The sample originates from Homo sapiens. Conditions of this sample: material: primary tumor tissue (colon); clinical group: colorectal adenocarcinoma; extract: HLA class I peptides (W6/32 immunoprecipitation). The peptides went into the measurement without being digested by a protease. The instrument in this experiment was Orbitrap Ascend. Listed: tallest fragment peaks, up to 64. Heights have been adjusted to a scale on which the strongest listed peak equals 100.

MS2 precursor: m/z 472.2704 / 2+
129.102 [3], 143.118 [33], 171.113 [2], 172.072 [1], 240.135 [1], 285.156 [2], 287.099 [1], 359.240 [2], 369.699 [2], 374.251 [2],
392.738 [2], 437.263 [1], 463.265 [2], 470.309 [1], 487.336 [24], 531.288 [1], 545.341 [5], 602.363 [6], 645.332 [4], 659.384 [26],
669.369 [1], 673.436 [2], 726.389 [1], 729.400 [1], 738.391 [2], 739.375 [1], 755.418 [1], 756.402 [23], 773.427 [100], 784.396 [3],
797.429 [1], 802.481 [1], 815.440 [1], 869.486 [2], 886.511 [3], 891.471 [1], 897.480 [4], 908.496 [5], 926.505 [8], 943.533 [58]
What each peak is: 374.251 (y3 +RAK), 487.336 (y4 +I), 602.363 (y5 +D), 659.384 (y6 +G), 773.427 (y7 +N), 886.511 (y8 +I), 171.113 (b2 +GI), 285.156 (b3 +N), 726.389 (b7), 797.429 (b8 +A), 129.102 (y1-H2O), 470.309 (y4-NH3), 755.418 (y7-H2O), 756.402 (y7-NH3), 869.486 (y8-NH3), 143.118 (a2), 463.265 (parent-H2O^2), 943.533 (parent), 172.072 (NG internal), 287.099 (NGD internal)
Candidates, best first:
* GINGDIRAK (confidence 0.99)
Calculated monoisotopic mass: 942.5247 Da | Precursor error: +1.7 ppm | Share of listed intensity explained: 86% | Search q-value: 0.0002 | Taxon: Homo sapiens | Neutral mass: 942.526 Da